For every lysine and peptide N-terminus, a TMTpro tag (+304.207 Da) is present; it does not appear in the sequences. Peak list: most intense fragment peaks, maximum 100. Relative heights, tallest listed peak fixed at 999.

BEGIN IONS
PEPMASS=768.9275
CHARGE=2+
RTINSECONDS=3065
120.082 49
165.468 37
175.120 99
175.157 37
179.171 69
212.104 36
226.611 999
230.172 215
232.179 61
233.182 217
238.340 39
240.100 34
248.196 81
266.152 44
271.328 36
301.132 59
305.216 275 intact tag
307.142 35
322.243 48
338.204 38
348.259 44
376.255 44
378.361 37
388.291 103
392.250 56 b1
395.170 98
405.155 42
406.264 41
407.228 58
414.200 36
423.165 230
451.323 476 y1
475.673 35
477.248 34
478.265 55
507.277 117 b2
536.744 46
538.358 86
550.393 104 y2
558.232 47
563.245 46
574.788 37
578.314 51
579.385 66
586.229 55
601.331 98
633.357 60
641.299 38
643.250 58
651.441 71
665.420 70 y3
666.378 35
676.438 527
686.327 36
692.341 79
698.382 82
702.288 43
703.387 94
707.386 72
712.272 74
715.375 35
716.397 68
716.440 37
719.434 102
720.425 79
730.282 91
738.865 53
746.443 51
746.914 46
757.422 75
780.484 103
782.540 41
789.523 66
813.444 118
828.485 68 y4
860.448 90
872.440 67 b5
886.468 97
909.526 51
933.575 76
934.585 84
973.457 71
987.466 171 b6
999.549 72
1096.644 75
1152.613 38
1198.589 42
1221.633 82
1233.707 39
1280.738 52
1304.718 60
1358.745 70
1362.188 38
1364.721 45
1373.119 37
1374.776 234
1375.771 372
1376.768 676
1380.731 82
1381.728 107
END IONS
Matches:
#1 SDTTYDVK: 90%
Calculated monoisotopic mass: 1535.8328 Da; Explained intensity: 14%; Bond coverage: 6 of 7; Protein's organism: Mus musculus; Neutral mass: 1535.840 Da; Stretches of unproven order: none

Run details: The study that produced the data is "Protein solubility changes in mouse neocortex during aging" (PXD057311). The material is from Mus musculus. Neocortex tissue fractions run on short gels, in-gel trypsin digestion, TMT 18-plex labelling, pooling, basic pH reverse phase fractionation, nano C18 LC-MS/MS (90 min gradient) in data-dependent HCD mode on an Orbitrap. Sample details: run type: fraction series; material: neocortex; fraction: basic pH fraction 54. Protease for the digest: trypsin. Fragment spectra were generated by HCD and measured on Orbitrap Exploris 480.